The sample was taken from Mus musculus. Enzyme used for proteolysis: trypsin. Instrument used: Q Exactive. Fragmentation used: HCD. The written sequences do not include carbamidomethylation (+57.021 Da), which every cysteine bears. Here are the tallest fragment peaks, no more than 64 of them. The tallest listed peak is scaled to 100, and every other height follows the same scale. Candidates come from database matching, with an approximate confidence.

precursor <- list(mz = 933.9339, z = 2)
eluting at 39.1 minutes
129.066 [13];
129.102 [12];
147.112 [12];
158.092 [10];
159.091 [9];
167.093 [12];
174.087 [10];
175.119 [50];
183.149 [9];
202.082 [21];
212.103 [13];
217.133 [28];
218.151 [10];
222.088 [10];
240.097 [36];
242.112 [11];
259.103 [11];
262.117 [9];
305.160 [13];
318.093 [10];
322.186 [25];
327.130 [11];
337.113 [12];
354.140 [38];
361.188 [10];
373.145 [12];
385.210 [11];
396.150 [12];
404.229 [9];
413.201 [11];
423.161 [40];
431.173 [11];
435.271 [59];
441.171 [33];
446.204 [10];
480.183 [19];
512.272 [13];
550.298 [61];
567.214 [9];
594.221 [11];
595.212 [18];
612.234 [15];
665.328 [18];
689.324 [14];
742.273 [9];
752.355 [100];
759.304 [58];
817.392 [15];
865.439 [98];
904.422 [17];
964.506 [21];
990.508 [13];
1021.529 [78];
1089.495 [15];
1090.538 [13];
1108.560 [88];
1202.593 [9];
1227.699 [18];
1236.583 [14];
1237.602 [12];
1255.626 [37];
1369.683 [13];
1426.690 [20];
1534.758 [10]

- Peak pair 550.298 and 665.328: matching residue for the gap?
  Here the gap is 115.030, a match for aspartate (D) with its residue mass of 115.027.

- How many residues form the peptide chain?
  The peptide has 17 residues.

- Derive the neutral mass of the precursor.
  It comes to 1865.853 Da, via (m/z − 1.00728) × 2.

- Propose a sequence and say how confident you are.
  1. [-17.0265]-QQNSGNFSGVISDDLFR	99%

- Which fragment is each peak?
  158.09: y1-NH3, 174.09: internal-NS-CO, 175.12: y1, 202.08: internal-NS, 212.10: a2, 222.09: b2-H2O, 240.10: b2, 259.10: internal-NSG, 262.12: internal-NF, 305.16: y2-NH3, 318.09: internal-SDD, 322.19: y2, 337.11: b3-NH3, 354.14: b3, 373.15: internal-NSGN, 423.16: b4-H2O, 431.17: internal-ISDD, 435.27: y3, 441.17: b4, 480.18: b5-H2O, 550.30: y4, 594.22: b6-H2O, 595.21: b6-NH3, 612.23: b6, 665.33: y5, 742.27: b7-NH3, 752.36: y6, 759.30: b7, 865.44: y7, 964.51: y8, 1021.53: y9, 1108.56: y10, 1255.63: y11, 1369.68: y12, 1426.69: y13

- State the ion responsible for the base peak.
  The identity of the m/z 752.355 peak is y6: the last 6 residues (SDDLFR), charge 1+.

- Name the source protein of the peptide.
  Cholesterol side-chain cleavage enzyme, mitochondrial (Cyp11a1, Q9QZ82), residues 185 to 201.